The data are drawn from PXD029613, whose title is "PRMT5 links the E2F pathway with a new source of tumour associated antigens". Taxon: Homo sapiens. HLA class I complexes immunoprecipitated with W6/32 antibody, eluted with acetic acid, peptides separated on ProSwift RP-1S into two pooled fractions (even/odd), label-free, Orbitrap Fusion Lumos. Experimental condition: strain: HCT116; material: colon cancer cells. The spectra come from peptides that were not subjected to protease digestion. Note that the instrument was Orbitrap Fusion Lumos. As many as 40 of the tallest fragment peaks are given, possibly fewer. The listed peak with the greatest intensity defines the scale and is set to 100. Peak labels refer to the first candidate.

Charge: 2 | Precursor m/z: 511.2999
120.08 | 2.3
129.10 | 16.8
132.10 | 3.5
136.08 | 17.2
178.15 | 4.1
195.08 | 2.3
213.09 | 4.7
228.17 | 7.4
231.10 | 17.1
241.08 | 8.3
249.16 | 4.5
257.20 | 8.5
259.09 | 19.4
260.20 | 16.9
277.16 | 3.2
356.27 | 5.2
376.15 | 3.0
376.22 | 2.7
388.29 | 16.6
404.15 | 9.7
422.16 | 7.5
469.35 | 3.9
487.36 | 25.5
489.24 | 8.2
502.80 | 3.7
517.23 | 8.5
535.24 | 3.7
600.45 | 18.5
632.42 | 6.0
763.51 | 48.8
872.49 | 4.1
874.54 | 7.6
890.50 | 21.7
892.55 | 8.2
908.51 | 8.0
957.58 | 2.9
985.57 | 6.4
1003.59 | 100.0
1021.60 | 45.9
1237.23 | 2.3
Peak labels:
* 132.10 = y1
* 136.08 = imm. Y
* 228.17 = internal VK
* 231.10 = a2
* 241.08 = b2-H2O
* 249.16 = internal YI-CO
* 257.20 = internal KK
* 259.09 = b2
* 260.20 = y2
* 277.16 = internal YI
* 356.27 = internal VKK
* 376.22 = internal YIV
* 388.29 = y3
* 404.15 = b3-H2O
* 422.16 = b3
* 469.35 = y4-H2O
* 487.36 = y4
* 517.23 = b4-H2O
* 535.24 = b4
* 600.45 = y5
* 763.51 = y6
* 872.49 = b7-H2O
* 874.54 = y7-H2O
* 890.50 = b7
* 892.55 = y7
* 1021.60 = p
Sequences that fit:
1) EEYIVKKL [99%]
Modified residues: none
Molecular formula: C48H80N10O14
Theoretical neutral mass: 1020.5855 Da
Precursor mass error: -0.3 ppm
Protein's organism: Homo sapiens
Measured neutral mass: 1020.585 Da
Order taken from the database: none